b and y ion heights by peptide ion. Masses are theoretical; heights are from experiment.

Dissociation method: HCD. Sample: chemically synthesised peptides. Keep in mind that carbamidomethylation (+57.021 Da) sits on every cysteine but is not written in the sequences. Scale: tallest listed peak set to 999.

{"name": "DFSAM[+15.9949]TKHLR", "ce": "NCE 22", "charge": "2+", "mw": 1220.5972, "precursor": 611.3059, "mz_values": [175.119, 263.103, 288.203, 350.135, 421.172, 425.262, 436.742, 480.258, 553.357, 553.792, 568.207, 654.405, 669.255, 797.350, 801.440, 872.477, 934.409, 959.509, 1047.493], "intensity_values": [180, 100, 120, 50, 50, 420, 170, 619, 70, 999, 70, 150, 80, 100, 120, 70, 40, 130, 110], "assignment": ["y1", "b2", "y2", "b3", "b4", "y3", "y7++", "y8++", "y4", "y9++", "b5", "y5", "b6", "b7", "y6", "y7", "b8", "y8", "b9"]}

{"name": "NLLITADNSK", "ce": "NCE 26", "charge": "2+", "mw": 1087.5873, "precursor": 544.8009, "mz_values": [147.113, 228.134, 341.218, 348.188, 374.695, 454.302, 463.215, 534.252, 635.299, 748.384, 861.468], "intensity_values": [30, 599, 659, 50, 10, 60, 50, 130, 699, 999, 909], "assignment": ["y1", "b2", "b3", "y3", "y7++", "b4", "y4", "y5", "y6", "y7", "y8"]}

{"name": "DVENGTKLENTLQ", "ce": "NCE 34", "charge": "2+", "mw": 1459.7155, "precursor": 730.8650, "mz_values": [147.076, 215.103, 260.160, 344.145, 361.208, 515.210, 601.288, 616.257, 845.473, 857.436, 946.520, 986.479, 1003.542, 1100.522, 1117.585, 1201.570, 1246.627], "intensity_values": [999, 280, 260, 90, 10, 40, 30, 40, 20, 70, 10, 70, 30, 60, 30, 30, 10], "assignment": ["y1", "b2", "y2", "b3", "y3", "b5", "b11++", "b6", "y7", "b8", "y8", "b9", "y9", "b10", "y10", "b11", "y11"]}

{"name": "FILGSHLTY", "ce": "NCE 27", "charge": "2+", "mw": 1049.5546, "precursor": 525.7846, "mz_values": [182.081, 261.160, 283.129, 374.244, 395.708, 396.213, 452.250, 533.272, 620.304, 655.356, 677.325, 768.440, 790.409, 869.488, 903.493], "intensity_values": [80, 420, 40, 30, 50, 40, 10, 30, 30, 20, 220, 30, 999, 50, 60], "assignment": ["y1", "b2", "y2", "b3", "y7++", "y3", "y8++", "y4", "y5", "b6", "y6", "b7", "y7", "b8", "y8"]}

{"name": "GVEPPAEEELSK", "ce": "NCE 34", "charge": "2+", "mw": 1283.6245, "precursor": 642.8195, "mz_values": [147.113, 157.097, 234.145, 286.140, 347.229, 451.727, 476.271, 500.253, 605.314, 734.357, 805.394, 902.447, 999.499, 1128.542], "intensity_values": [90, 350, 140, 30, 70, 529, 60, 999, 120, 140, 210, 669, 589, 30], "assignment": ["y1", "b2", "y2", "b3", "y3", "y8++", "y4", "y9++", "y5", "y6", "y7", "y8", "y9", "y10"]}

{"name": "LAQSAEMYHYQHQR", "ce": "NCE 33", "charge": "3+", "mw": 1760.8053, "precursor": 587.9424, "mz_values": [175.119, 185.128, 303.178, 313.187, 366.183, 434.712, 440.236, 516.244, 568.295, 581.764, 646.285, 681.804, 725.320, 731.358, 789.349, 824.868, 868.417, 1031.462, 1162.521, 1291.564, 1362.601, 1449.633], "intensity_values": [180, 330, 110, 70, 30, 240, 190, 210, 230, 330, 260, 370, 999, 420, 320, 500, 390, 180, 90, 40, 30, 30], "assignment": ["y1", "b2", "y2", "b3", "y5++", "y6++", "y3", "y7++", "y4", "y8++", "y9++", "y10++", "y11++", "y5", "y12++", "y13++", "y6", "b9", "y8", "y9", "y10", "y11"]}

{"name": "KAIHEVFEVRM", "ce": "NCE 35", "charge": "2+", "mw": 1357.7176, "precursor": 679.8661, "mz_values": [150.058, 200.139, 306.159, 313.223, 405.228, 413.235, 450.282, 477.756, 523.758, 534.270, 579.325, 580.300, 605.341, 615.819, 678.393, 681.339, 780.407, 825.462, 909.450, 954.504, 1046.509, 1053.573, 1159.593, 1230.630], "intensity_values": [50, 230, 100, 320, 709, 10, 290, 30, 999, 130, 140, 210, 70, 130, 80, 430, 799, 20, 999, 80, 759, 20, 130, 130], "assignment": ["y1", "b2", "y2", "b3", "y3", "b7++", "b4", "b8++", "y8++", "y4", "b5", "y9++", "b10++", "y10++", "b6", "y5", "y6", "b7", "y7", "b8", "y8", "b9", "y9", "y10"]}

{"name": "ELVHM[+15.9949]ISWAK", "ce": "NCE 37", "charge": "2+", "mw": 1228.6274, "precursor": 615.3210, "mz_values": [147.113, 218.150, 243.134, 404.229, 444.723, 479.261, 491.261, 494.258, 604.345, 626.297, 739.381, 751.381, 826.413, 888.440, 987.508], "intensity_values": [999, 729, 989, 300, 569, 370, 519, 140, 440, 240, 160, 340, 150, 320, 110], "assignment": ["y1", "y2", "b2", "y3", "y7++", "b4", "y4", "y8++", "y5", "b5", "b6", "y6", "b7", "y7", "y8"]}

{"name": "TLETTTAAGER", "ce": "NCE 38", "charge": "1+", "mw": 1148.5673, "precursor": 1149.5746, "mz_values": [175.119, 215.139, 304.162, 344.182, 361.183, 432.220, 445.229, 503.257, 604.305, 705.353, 806.400], "intensity_values": [999, 639, 120, 310, 130, 180, 180, 220, 130, 80, 270], "assignment": ["y1", "b2", "y2", "b3", "y3", "y4", "b4", "y5", "y6", "y7", "y8"]}

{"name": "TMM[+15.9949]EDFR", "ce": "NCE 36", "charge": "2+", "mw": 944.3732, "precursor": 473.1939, "mz_values": [175.119, 233.095, 322.187, 357.150, 422.670, 437.214, 566.257, 713.292, 844.333], "intensity_values": [130, 70, 999, 10, 20, 100, 160, 240, 10], "assignment": ["y1", "b2", "y2", "y5++", "y6++", "y3", "y4", "y5", "y6"]}

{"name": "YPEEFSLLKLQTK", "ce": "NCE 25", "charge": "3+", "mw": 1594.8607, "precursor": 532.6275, "mz_values": [147.113, 248.160, 261.123, 309.203, 365.745, 489.303, 519.209, 539.337, 603.858, 617.398, 668.380, 716.906, 730.482, 753.309, 866.393, 930.598, 1077.667], "intensity_values": [70, 28, 99, 28, 14, 70, 14, 70, 99, 99, 549, 999, 56, 14, 28, 14, 14], "assignment": ["y1", "y2", "b2", "y5++", "y6++", "y4", "b4", "y9++", "y10++", "y5", "y11++", "y12++", "y6", "b6", "b7", "y8", "y9"]}

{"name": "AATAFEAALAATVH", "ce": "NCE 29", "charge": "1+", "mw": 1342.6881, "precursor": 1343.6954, "mz_values": [156.077, 255.145, 315.166, 356.193, 427.230, 462.235, 498.267, 591.277, 611.351, 662.314, 682.388, 733.352, 753.425, 846.436, 882.468, 917.473, 988.510, 1029.536, 1089.557, 1100.573, 1201.621], "intensity_values": [220, 90, 40, 170, 330, 80, 470, 230, 310, 440, 220, 869, 230, 999, 60, 849, 370, 60, 130, 40, 60], "assignment": ["y1", "y2", "b4", "y3", "y4", "b5", "y5", "b6", "y6", "b7", "y7", "b8", "y8", "b9", "y9", "b10", "b11", "y10", "b12", "y11", "y12"]}

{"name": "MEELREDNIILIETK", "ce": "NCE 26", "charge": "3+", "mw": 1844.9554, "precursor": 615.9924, "mz_values": [147.113, 248.160, 261.090, 302.189, 358.731, 377.203, 390.133, 452.197, 490.287, 509.219, 565.761, 594.330, 603.371, 622.303, 659.318, 672.380, 678.845, 716.455, 728.922, 788.361, 793.443, 829.539, 850.432, 857.965, 903.388, 943.582, 1017.431, 1130.515, 1243.599], "intensity_values": [30, 220, 290, 30, 90, 120, 60, 40, 310, 320, 250, 30, 939, 80, 20, 90, 40, 809, 220, 10, 999, 60, 10, 769, 60, 30, 529, 360, 60], "assignment": ["y1", "y2", "b2", "y5++", "y6++", "y3", "b3", "b7++", "y4", "b8++", "b9++", "y10++", "y5", "b10++", "b5", "y11++", "b11++", "y6", "y12++", "b6", "y13++", "y7", "b14++", "y14++", "b7", "y8", "b8", "b9", "b10"]}